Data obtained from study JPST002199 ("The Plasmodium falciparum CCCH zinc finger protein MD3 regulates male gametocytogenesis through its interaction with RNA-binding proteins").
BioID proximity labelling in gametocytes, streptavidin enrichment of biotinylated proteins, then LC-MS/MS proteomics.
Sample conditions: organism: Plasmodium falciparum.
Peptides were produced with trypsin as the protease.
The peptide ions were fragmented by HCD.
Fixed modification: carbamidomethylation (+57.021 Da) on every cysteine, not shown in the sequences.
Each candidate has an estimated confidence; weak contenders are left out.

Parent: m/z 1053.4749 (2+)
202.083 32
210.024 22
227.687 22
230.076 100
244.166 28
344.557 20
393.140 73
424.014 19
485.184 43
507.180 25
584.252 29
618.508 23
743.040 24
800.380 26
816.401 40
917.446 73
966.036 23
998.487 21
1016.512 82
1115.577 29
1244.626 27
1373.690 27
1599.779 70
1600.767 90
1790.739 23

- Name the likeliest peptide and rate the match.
  NDYNPEEEVVTGNWNTPK, 99%

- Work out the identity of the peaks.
  a2 at 202.083; b2 at 230.076; y2 at 244.166; b3 at 393.140; internal PEEE at 485.184; b4 at 507.180; internal PEEEV at 584.252; y14^2 at 800.380; y7 at 816.401; y8 at 917.446; y9-18 at 998.487; y9 at 1016.512; y10 at 1115.577; y11 at 1244.626; y12 at 1373.690; y14 at 1599.779

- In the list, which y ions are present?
  y2, y7, y8, y9, y10, y11, y12 and y14.

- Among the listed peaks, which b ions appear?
  b2, b3 and b4.

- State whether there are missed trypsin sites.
  None were missed.